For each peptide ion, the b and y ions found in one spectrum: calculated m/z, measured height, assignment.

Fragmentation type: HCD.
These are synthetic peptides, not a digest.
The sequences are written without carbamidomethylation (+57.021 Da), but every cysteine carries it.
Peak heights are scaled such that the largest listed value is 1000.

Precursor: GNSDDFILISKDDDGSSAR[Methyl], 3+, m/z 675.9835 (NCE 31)
172.072 [400] (b_2)
189.135 [190] (y_1)
259.104 [50] (b_3)
434.236 [50] (y_4)
482.720 [330] (y_9++)
491.257 [370] (y_5)
526.236 [1000] (y_10++)
582.778 [610] (y_11++)
606.284 [230] (y_6)
639.320 [960] (y_12++)
695.862 [590] (y_13++)
721.311 [210] (y_7)
769.396 [330] (y_14++)
826.910 [290] (y_15++)
836.338 [580] (y_8)
884.423 [380] (y_16++)
927.939 [690] (y_17++)
964.433 [300] (y_9)
1051.465 [620] (y_10)
1164.549 [270] (y_11)
1277.633 [120] (y_12)

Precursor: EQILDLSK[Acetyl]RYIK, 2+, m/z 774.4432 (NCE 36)
147.113 [130] (y_1)
258.108 [1000] (b_2)
260.197 [40] (y_2)
371.193 [200] (b_3)
423.260 [30] (y_3)
475.295 [90] (y_7++)
532.809 [30] (y_8++)
579.361 [80] (y_4)
589.351 [90] (y_9++)
599.304 [10] (b_5)
645.893 [100] (y_10++)
709.922 [10] (y_11++)
749.467 [110] (y_5)
836.499 [380] (y_6)
949.583 [620] (y_7)
1064.610 [750] (y_8)
1125.626 [50] (b_9)
1177.694 [720] (y_9)
1288.690 [40] (b_10)
1290.778 [330] (y_10)
1401.774 [20] (b_11)

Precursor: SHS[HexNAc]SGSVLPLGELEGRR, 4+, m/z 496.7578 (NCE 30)
175.119 [50] (y_1)
225.098 [1000] (b_2)
315.688 [30] (y_5++)
408.720 [40] (y_7++)
513.788 [260] (y_9++)
570.330 [50] (y_10++)
663.380 [110] (y_12++)
691.891 [240] (y_13++)
735.407 [730] (y_14++)
1026.569 [100] (y_9)

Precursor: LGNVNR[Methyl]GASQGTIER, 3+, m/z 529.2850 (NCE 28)
171.113 [80] (b_2)
175.119 [40] (y_1)
285.156 [60] (b_3)
304.162 [20] (y_2)
417.246 [30] (y_3)
518.293 [60] (y_4)
544.794 [20] (y_10++)
575.315 [260] (y_5)
601.815 [450] (y_11++)
651.350 [240] (y_12++)
703.373 [60] (y_6)
708.371 [500] (y_13++)
736.882 [1000] (y_14++)
790.405 [100] (y_7)
796.442 [40] (b_8)
883.474 [30] (b_9)
918.464 [20] (y_9)

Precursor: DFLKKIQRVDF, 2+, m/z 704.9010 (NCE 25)
263.103 [222] (b_2)
376.187 [111] (b_3)
517.311 [333] (y_8++)
564.848 [333] (b_9++)
573.853 [222] (y_9++)
622.362 [1000] (b_10++)
632.377 [111] (b_5)
647.388 [556] (y_10++)
664.341 [222] (y_5)
777.425 [333] (y_6)
905.520 [444] (y_7)
1033.615 [111] (y_8)

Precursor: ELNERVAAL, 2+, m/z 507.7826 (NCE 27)
132.102 [620] (y_1)
203.139 [520] (y_2)
243.134 [130] (b_2)
274.176 [30] (y_3)
321.664 [10] (b_5++)
357.177 [10] (b_3)
371.198 [20] (b_6++)
386.719 [20] (y_7++)
406.717 [60] (b_7++)
442.235 [30] (b_8++)
443.261 [20] (y_8++)
529.346 [140] (y_5)
642.321 [110] (b_5)
658.388 [190] (y_6)
741.389 [100] (b_6)
772.431 [1000] (y_7)
812.426 [410] (b_7)
883.463 [360] (b_8)
885.515 [50] (y_8)

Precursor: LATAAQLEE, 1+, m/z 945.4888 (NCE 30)
148.060 [103] (y_1)
185.128 [340] (b_2)
277.103 [175] (y_2)
286.176 [464] (b_3)
357.213 [773] (b_4)
390.187 [258] (y_3)
428.250 [804] (b_5)
518.246 [361] (y_4)
556.309 [1000] (b_6)
589.283 [124] (y_5)
669.393 [536] (b_7)
798.436 [82] (b_8)

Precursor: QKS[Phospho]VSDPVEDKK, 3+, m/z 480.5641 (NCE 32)
138.108 [30] (y_2++)
147.113 [240] (y_1)
275.208 [540] (y_2)
358.203 [1000] (y_6++)
390.235 [170] (y_3)
519.277 [980] (y_4)
592.266 [180] (y_10++)
618.346 [400] (y_5)
715.398 [420] (y_6)

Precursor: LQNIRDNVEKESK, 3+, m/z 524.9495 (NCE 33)
147.113 [60] (y_1)
234.145 [290] (y_2)
242.150 [220] (b_2)
356.193 [30] (b_3)
363.187 [80] (y_3)
417.222 [20] (y_7++)
427.728 [20] (b_7++)
491.282 [80] (y_4)
541.783 [10] (b_9++)
552.786 [50] (y_9++)
609.328 [100] (y_10++)
620.325 [90] (y_5)
666.349 [1000] (y_11++)
670.352 [50] (b_11++)
713.868 [50] (b_12++)
719.393 [20] (y_6)
730.379 [440] (y_12++)
740.405 [20] (b_6)
833.436 [10] (y_7)
854.448 [30] (b_7)
953.516 [20] (b_8)
1082.559 [20] (b_9)

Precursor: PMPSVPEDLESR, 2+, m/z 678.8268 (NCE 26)
229.101 [220] (b_2)
262.151 [20] (y_2)
413.185 [20] (b_4)
423.204 [20] (y_7++)
472.738 [30] (y_8++)
504.278 [30] (y_4)
512.254 [60] (b_5)
564.780 [1000] (y_10++)
619.305 [10] (y_5)
630.300 [80] (y_11++)
845.400 [560] (y_7)
944.468 [40] (y_8)
1031.500 [40] (y_9)
1128.553 [560] (y_10)

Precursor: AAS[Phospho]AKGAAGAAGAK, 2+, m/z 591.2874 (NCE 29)
143.081 [60] (b_2)
147.113 [150] (y_1)
218.150 [80] (y_2)
275.171 [130] (y_3)
310.080 [50] (b_3)
346.208 [80] (y_4)
401.233 [120] (y_10++)
417.246 [20] (y_5)
418.687 [10] (b_10++)
436.751 [240] (y_11++)
454.205 [10] (b_11++)
474.267 [100] (y_6)
482.716 [20] (b_12++)
520.250 [60] (y_12++)
545.304 [140] (y_7)
555.769 [10] (y_13++)
616.341 [100] (y_8)
637.271 [10] (b_7)
673.363 [1000] (y_9)
801.458 [280] (y_10)
836.366 [20] (b_10)
872.495 [230] (y_11)
907.403 [10] (b_11)
964.425 [20] (b_12)
1035.462 [10] (b_13)

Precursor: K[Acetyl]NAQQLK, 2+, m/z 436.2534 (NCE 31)
147.113 [690] (y_1)
260.197 [340] (y_2)
285.156 [460] (b_2)
356.193 [340] (b_3)
388.255 [200] (y_3)
484.251 [70] (b_4)
516.314 [150] (y_4)
587.351 [850] (y_5)
612.310 [70] (b_5)
701.394 [1000] (y_6)